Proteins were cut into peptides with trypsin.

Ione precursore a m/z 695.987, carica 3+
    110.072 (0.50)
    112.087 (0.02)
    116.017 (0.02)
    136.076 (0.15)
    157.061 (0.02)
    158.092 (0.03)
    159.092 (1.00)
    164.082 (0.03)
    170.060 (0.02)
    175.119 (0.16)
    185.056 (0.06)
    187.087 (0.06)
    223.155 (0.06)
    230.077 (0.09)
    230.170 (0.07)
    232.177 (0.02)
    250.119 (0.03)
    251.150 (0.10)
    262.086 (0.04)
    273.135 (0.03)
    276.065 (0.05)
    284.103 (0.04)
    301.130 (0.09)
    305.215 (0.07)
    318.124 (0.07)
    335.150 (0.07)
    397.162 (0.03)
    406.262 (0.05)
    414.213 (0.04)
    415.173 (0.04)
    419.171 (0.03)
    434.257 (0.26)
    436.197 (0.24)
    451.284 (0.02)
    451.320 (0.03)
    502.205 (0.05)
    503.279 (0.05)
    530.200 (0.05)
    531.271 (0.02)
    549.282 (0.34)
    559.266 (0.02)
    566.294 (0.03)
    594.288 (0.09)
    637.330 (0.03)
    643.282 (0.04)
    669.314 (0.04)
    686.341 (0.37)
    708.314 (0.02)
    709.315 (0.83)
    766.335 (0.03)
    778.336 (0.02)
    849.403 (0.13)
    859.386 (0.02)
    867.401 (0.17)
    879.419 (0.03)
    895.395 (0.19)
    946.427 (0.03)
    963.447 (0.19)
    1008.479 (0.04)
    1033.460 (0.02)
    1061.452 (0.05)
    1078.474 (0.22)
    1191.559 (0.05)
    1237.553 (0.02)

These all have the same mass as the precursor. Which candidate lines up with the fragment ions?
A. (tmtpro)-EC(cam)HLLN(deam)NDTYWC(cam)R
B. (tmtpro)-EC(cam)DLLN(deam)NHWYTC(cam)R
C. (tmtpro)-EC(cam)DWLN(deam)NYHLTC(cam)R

Candidate C: (tmtpro)-EC(cam)DWLN(deam)NYHLTC(cam)R.

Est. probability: 0.98
Marked peaks: 110.072 H immonium; 112.087 R-NH3 immonium; 136.076 Y immonium; 158.092 y1-NH3; 159.092 W immonium; 175.119 y1; 223.155 internal-HL-CO; 230.077 internal-N(deam)N; 251.150 internal-HL; 262.086 internal-TC(cam); 273.135 internal-YH-CO; 276.065 internal-C(cam)D; 301.130 internal-YH; 305.215 cleaved tag; 318.124 y2-NH3; 335.150 y2; 406.262 a1; 414.213 internal-YHL; 415.173 internal-NYH; 419.171 y3-NH3; 434.257 b1; 436.197 y3; 530.200 internal-N(deam)NYH; 531.271 y4-H2O; 549.282 y4; 566.294 a2; 594.288 b2; 669.314 y5-NH3; 686.341 y5; 709.315 b3; 849.403 y6; 867.401 b11-H2O++; 895.395 b4; 946.427 y7-NH3; 963.447 y7; 1008.479 b5; 1061.452 y8-NH3; 1078.474 y8; 1191.559 y9; 1237.553 b7